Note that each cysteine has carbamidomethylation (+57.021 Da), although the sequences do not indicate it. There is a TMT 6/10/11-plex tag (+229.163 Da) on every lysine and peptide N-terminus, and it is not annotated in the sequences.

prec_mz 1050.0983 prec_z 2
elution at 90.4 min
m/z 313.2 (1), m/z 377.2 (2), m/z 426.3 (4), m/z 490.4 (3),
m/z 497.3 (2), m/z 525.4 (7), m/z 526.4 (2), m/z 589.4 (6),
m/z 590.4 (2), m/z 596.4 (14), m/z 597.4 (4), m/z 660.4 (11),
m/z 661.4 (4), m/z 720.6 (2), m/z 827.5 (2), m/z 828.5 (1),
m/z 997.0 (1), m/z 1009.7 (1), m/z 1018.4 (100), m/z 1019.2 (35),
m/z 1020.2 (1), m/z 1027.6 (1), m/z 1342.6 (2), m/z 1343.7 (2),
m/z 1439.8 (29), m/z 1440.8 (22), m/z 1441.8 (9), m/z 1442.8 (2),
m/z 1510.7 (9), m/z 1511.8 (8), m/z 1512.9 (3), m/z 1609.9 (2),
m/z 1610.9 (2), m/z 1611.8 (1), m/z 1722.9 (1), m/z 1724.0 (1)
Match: M[Oxidation]LVAPPAFAEAQVLLQR
Chance of being right: 0.99
Modified residues: oxidation on M1
Chemical formula: C93[13C]4H160N23[15N]O25S
Precursor mass error: +0.4 ppm
Matched intensity: 36%
Neutral mass: 2098.182 Da
Stretches of unproven order: P6-F8, A9-E10, Q12-R17
Ion assignments: b1 (377.2); b2 (490.4); b3 (589.4); b3+i (590.4); b4 (660.4); b4+i (661.4); y13(2+) (720.6); y7 (827.5); y7+i (828.5); y9 (1027.6); y12 (1342.6); b11 (1343.7); y13 (1439.8); y13+i (1440.8); y14 (1510.7); y14+i (1511.8); y15 (1609.9); y15+i (1610.9)

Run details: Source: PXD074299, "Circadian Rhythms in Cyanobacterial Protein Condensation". The analysed material came from Synechococcus elongatus PCC 7942 = FACHB-805. Pellet and supernatant proteins chloroform-methanol extracted, trypsin digested, TMT labelled and fractionated; nano C18 Reprosil column, 180 min ACN gradient, Orbitrap Fusion Lumos DDA top20 HCD. Recorded for this sample: strain: PCC 7942; time: dusk; extract: insoluble pellet fraction. The digest was prepared with trypsin. Data were collected with CID fragmentation on Orbitrap Fusion Lumos. The fragment scans are low resolution (about ±0.5 m/z).